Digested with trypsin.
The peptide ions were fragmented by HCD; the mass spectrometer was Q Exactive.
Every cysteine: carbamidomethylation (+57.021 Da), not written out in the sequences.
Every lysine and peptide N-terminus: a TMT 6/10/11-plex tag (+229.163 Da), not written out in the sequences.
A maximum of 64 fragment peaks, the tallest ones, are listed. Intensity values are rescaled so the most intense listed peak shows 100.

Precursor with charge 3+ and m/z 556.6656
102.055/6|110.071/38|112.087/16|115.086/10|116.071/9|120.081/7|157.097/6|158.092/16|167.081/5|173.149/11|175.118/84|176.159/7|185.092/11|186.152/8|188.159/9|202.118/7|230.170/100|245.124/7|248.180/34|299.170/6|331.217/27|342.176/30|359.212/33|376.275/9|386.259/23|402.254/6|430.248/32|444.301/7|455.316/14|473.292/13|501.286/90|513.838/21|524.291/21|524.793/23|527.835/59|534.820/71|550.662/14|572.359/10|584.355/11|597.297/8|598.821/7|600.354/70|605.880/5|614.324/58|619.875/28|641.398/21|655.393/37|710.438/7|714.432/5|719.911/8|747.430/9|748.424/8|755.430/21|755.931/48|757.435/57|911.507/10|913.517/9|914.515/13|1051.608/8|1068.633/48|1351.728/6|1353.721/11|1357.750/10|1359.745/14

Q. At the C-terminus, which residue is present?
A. R = arginine.

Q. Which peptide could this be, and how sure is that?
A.
  EAAVPKPSAPSR (prob. 99%)

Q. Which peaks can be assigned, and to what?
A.
| m/z | ion |
|---|---|
| 102.055 | Imm-E |
| 112.087 | Imm-R-NH3 |
| 157.097 | internal PS-CO |
| 158.092 | y1-NH3+ |
| 167.081 | internal PS-H2O |
| 175.118 | y1+ |
| 185.092 | internal PS |
| 230.170 | whole tag |
| 245.124 | y2-NH3+ |
| 331.217 | a1+ |
| 342.176 | y3-NH3+ |
| 359.212 | b1+ |
| 402.254 | a2+ |
| 430.248 | b2+ |
| 455.316 | internal PK |
| 473.292 | a3+ |
| 501.286 | b3+ |
| 527.835 | b6++ |
| 534.820 | y8++ |
| 550.662 | p-H2O+++ |
| 572.359 | a4+ |
| 584.355 | y9++ |
| 597.297 | y6-NH3+ |
| 600.354 | b4+ |
| 614.324 | y6+ |
| 619.875 | b8++ |
| 655.393 | b9++ |
| 710.438 | internal PKPSA |
| 1051.608 | y8-NH3+ |
| 1068.633 | y8+ |